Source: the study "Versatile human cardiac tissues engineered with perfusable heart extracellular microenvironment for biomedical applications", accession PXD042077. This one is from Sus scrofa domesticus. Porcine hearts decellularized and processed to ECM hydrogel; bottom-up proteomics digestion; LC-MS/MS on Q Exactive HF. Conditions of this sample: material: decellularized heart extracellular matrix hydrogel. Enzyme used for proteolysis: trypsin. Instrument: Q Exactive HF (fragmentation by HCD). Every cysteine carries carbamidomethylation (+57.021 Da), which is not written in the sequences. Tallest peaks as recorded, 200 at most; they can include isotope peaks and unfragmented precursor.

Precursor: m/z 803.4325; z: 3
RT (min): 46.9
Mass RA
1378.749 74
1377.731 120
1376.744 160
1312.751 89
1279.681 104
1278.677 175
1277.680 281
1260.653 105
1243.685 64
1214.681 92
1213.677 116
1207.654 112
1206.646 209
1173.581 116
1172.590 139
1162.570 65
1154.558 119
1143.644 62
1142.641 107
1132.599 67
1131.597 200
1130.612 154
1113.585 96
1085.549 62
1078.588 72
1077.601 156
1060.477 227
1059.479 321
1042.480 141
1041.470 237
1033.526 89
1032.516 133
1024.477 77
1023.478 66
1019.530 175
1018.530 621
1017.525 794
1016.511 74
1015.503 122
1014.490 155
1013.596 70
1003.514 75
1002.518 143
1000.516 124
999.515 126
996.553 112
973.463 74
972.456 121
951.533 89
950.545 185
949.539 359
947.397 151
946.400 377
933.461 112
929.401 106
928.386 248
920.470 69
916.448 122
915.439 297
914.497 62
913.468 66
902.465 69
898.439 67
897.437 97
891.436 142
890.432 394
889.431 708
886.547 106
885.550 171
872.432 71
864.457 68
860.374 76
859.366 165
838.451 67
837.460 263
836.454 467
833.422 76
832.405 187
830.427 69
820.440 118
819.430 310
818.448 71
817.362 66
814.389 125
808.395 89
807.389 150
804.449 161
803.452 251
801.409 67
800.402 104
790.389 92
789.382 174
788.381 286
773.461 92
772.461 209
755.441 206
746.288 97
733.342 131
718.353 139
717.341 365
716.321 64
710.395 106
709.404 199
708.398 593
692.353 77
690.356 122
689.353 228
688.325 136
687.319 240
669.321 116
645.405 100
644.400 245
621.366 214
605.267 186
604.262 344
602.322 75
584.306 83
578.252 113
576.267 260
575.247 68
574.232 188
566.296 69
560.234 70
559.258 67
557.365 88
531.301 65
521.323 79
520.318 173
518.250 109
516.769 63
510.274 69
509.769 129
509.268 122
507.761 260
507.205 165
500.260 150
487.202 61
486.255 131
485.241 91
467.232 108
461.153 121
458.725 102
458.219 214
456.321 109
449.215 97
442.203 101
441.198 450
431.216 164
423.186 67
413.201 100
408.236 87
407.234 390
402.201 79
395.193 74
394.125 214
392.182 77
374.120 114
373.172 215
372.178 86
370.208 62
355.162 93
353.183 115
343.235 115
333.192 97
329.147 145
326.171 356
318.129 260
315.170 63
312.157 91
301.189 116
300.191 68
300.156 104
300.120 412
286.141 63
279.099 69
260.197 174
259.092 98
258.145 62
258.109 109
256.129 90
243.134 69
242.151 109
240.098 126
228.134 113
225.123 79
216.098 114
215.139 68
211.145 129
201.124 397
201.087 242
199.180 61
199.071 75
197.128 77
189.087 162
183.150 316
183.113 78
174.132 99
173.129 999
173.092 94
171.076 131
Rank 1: TSELSSQVTVVAEQLQSTIM[+15.9949]LK (prob. 0.90)
Modified residues: oxidation on M20
Monoisotopic mass: 2407.2516 Da
Intensity explained: 32%
Bond coverage: 18 of 21
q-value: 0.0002
Precursor neutral mass: 2407.276 Da
Interpreted peaks:
171.076	b2-H2O
189.087	b2
260.197	y2
300.120	b3-H2O
300.156	VAE internal
300.191	VTV internal
315.170	SQV internal
318.129	b3
329.147	AEQ internal
343.235	y3-CH4SO
370.208	QLQ internal
402.201	SSQV internal
407.234	y3
408.236	y3 isotope
413.201	b4-H2O
431.216	b4
456.321	y4-CH4SO
518.250	b5
520.318	y4
521.323	y4 isotope
557.365	y5-CH4SO
621.366	y5
644.400	y6-CH4SO
645.405	y6-CH4SO isotope
708.398	y6
709.404	y6 isotope
716.321	b7-NH3
733.342	b7
772.461	y7-CH4SO
773.461	y7-CH4SO isotope
814.389	b8-H2O
818.448	y7-H2O
819.430	y7-NH3
820.440	y7-NH3 isotope
832.405	b8
836.454	y7
837.460	y7 isotope
915.439	b9-H2O
916.448	b9-H2O isotope
933.461	b9
949.539	y8
950.545	y8 isotope
1013.596	y9-CH4SO
1032.516	b10
1033.526	b10 isotope
1077.601	y9
1113.585	b11-H2O
1131.597	b11
1132.599	b11 isotope
1142.641	y10-CH4SO
1143.644	y10-CH4SO isotope
1206.646	y10
1207.654	y10 isotope
1213.677	y11-CH4SO
1214.681	y11-CH4SO isotope
1260.653	y11-NH3
1277.680	y11
1278.677	y11 isotope
1279.681	y11 2nd isotope
1312.751	y12-CH4SO
1376.744	y12